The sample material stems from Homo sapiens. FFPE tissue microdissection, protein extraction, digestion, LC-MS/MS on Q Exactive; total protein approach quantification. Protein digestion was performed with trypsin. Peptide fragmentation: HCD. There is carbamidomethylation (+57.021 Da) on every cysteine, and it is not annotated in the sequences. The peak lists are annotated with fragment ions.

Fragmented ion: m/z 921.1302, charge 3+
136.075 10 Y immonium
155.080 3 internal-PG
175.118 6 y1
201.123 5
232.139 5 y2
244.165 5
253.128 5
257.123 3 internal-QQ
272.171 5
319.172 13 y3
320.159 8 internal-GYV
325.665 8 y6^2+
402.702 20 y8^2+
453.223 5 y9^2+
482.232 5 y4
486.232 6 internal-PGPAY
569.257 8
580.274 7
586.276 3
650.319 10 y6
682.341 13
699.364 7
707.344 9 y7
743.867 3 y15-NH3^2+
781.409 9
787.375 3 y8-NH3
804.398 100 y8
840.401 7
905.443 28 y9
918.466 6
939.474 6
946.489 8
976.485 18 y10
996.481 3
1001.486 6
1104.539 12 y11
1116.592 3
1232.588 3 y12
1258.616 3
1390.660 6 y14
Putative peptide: (+43.01)-VDGNRQIIGYVIGTQQATPGPAYSGR
Probability correct: 90%
Molecular formula: C119H189N37O39
Calculated mass: 2760.3943 Da
Precursor mass error: -9.3 ppm
Protein match: Cell adhesion molecule CEACAM5 (CEACAM5, P06731)
Location: 73-98
Organism: Homo sapiens
Residues the ladder does not order: V1-I12, G13-T14, P21-A22